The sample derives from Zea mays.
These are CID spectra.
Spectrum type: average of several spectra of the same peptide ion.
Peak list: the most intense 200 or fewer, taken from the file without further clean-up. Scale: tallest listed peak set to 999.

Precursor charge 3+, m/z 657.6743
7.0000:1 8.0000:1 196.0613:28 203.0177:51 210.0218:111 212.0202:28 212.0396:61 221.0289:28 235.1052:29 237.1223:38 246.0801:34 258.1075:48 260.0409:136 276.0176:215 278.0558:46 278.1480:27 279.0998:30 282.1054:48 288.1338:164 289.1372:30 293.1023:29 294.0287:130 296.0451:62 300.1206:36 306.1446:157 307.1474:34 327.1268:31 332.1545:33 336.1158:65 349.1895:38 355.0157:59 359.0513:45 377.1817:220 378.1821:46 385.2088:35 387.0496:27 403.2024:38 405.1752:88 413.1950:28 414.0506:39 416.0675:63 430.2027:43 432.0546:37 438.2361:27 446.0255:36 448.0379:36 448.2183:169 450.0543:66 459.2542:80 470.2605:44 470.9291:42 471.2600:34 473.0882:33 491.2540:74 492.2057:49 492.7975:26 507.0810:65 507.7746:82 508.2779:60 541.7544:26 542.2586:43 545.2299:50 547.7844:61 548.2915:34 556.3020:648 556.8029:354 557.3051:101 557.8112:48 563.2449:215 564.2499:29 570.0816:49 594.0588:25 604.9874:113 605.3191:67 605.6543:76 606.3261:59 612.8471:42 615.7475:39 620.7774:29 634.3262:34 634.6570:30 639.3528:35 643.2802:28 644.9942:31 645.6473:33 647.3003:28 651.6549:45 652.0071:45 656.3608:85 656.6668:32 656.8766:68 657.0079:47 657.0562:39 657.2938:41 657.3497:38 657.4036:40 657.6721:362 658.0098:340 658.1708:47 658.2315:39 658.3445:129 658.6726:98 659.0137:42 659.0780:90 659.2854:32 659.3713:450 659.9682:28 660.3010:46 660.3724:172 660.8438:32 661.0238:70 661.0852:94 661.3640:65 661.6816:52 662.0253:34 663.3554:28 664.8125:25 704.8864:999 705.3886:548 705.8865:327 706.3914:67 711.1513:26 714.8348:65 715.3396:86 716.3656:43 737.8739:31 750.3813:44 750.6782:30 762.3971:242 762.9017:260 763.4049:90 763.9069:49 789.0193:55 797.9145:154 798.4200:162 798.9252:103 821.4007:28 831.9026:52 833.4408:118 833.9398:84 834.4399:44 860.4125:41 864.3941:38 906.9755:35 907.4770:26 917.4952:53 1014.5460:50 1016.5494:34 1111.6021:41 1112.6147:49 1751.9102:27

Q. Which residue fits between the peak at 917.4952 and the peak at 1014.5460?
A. Subtraction gives 97.0508, which matches the residue mass of proline (P) (97.0528).

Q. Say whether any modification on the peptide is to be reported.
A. Negative.

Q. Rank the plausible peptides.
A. {"ASFAADPSLPPPPSTFRGR": 0.99}

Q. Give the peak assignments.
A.
  235.1052 internal SF
  258.1075 internal AAD
  278.1480 a3+
  282.1054 internal DPS-H2O
  288.1338 b3-H2O+
  289.1372 b3-H2O+ 13C
  300.1206 internal DPS
  306.1446 b3+
  307.1474 b3+ 13C
  349.1895 a4+
  377.1817 b4+
  378.1821 b4+ 13C
  405.1752 internal FAAD
  430.2027 b5-H2O+
  448.2183 b5+
  459.2542 y8++
  507.7746 y9++
  508.2779 y9++ 13C
  545.2299 b6-H2O+
  547.7844 y10-NH3++
  548.2915 y10-NH3++ 13C
  556.3020 y10++
  556.8029 y10++ 13C
  557.3051 y10++ 13C2
  557.8112 y10++ 13C3
  563.2449 b6+
  564.2499 b6+ 13C
  604.9874 y17+++
  605.3191 y17+++ 13C
  605.6543 y17+++ 13C2
  612.8471 y11++
  652.0071 p-NH3+++
  657.6721 p+++
  658.0098 p+++ 13C
  658.3445 p+++ 13C2
  658.6726 p+++ 13C3
  660.3010 b7+
  704.8864 y13++
  705.3886 y13++ 13C
  705.8865 y13++ 13C2
  706.3914 y13++ 13C3
  762.3971 y14++
  762.9017 y14++ 13C
  763.4049 y14++ 13C2
  763.9069 y14++ 13C3
  797.9145 y15++
  798.4200 y15++ 13C
  798.9252 y15++ 13C2
  833.4408 y16++
  833.9398 y16++ 13C
  834.4399 y16++ 13C2
  860.4125 b9+
  906.9755 y17++
  907.4770 y17++ 13C
  917.4952 y8+
  1014.5460 y9+
  1111.6021 y10+
  1112.6147 y10+ 13C